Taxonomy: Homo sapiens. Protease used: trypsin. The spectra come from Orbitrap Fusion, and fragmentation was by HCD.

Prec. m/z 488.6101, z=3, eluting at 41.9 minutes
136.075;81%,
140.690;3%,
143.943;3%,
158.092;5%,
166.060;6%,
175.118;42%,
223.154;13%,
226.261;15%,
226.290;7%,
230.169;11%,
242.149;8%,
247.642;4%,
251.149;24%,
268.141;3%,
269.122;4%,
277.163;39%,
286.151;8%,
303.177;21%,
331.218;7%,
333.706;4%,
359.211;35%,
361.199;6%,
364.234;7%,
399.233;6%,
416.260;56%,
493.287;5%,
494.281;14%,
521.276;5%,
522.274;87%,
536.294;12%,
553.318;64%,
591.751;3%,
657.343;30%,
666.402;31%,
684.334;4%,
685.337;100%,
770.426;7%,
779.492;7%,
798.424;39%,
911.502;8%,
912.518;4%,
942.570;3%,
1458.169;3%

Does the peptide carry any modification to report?
Affirmative: a TMT 6/10/11-plex tag on the N-terminus.

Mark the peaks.
685.337 b3, 522.274 b2, 136.075 imm(Y), 553.318 y4, 416.260 y3, 175.118 y1, 798.424 b4, 277.163 y4^2, 359.211 b1, 666.402 y5, 657.343 a3, 251.149 int. LH, 303.177 y2, 494.281 a2, 223.154 int. LH-28, 536.294 y4-17, 230.169 tag ion, 286.151 y2-17, 911.502 b5, 242.149 int. LQ, 364.234 int. LLH, 779.492 y6, 331.218 a1, 770.426 a4, 399.233 y3-17, 158.092 y1-17, 333.706 y5^2

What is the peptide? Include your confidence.
(+229.16)-EYYLLHLQR (0.99)

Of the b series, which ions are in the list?
b1, b2, b3, b4 and b5.

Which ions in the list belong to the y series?
y1, y2, y3, y4, y5 and y6.